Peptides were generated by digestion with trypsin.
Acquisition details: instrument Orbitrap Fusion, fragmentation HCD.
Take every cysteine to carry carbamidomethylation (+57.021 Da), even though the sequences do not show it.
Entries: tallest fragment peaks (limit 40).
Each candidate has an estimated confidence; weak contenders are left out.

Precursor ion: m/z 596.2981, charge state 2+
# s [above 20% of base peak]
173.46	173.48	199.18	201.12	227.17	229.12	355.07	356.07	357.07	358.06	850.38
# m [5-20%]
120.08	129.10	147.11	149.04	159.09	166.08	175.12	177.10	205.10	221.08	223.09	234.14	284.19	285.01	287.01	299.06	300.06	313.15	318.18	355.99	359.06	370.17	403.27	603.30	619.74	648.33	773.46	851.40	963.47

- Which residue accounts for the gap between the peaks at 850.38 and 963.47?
  Peak-to-peak difference 113.09; matches leucine or isoleucine (L/I), residue mass 113.08.

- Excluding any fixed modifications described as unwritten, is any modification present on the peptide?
  No modification to report.

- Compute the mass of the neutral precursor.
  1190.582 Da = 2 × (m/z − 1.00728).

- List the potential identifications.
  DLLSDWLDSK, very strong, 99%

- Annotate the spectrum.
  129.10 y1-H2O, 147.11 y1, 159.09 imm(W), 201.12 a2, 229.12 b2, 234.14 y2, 648.33 y5, 850.38 y7, 963.47 y8

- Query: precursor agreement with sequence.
  Theory gives m/z 596.2982; the error is then -0.2 ppm.